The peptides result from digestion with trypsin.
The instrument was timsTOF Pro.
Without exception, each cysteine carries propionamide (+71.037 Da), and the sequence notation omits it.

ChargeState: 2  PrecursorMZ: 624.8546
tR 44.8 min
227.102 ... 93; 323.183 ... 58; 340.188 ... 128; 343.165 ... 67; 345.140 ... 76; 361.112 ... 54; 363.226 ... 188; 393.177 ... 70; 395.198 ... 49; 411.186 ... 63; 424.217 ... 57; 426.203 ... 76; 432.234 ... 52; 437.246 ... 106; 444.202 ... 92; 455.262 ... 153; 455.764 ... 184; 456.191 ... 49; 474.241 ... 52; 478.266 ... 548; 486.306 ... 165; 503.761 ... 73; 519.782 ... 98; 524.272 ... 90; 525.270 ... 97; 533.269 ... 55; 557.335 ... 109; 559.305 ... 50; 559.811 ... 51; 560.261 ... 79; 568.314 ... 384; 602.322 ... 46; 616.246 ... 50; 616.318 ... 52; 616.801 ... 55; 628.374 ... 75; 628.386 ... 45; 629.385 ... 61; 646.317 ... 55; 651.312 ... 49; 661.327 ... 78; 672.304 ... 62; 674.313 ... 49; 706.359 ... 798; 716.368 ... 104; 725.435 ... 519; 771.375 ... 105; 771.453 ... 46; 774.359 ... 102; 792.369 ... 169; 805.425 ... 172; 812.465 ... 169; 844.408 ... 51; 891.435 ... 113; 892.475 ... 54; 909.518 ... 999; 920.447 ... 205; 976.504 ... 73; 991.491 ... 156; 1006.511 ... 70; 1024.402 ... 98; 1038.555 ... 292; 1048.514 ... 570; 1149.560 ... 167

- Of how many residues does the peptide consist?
  A total of 12 residues.

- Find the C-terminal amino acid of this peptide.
  It is arginine (R).

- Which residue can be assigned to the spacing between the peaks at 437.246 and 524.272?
  The distance between the peaks is 87.026, which fits the residue mass of serine (S), 87.032.

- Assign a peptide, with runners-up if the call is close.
  * LPEPSPAAPTLR 99%

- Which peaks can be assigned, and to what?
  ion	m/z
y9	909.518
y7	725.435
y11++	568.314
y10	1038.555
y7++	363.226
y8	812.465
y4	486.306
y9++	455.262
b3	340.188
y5	557.335
b4	437.246
y10++	519.782
b5	524.272
y6	628.374
int(PEPS)	411.186
int(PSPAA)	424.217
y9-NH3	892.475
y11-H2O++ isotope	559.811
y11-H2O++	559.305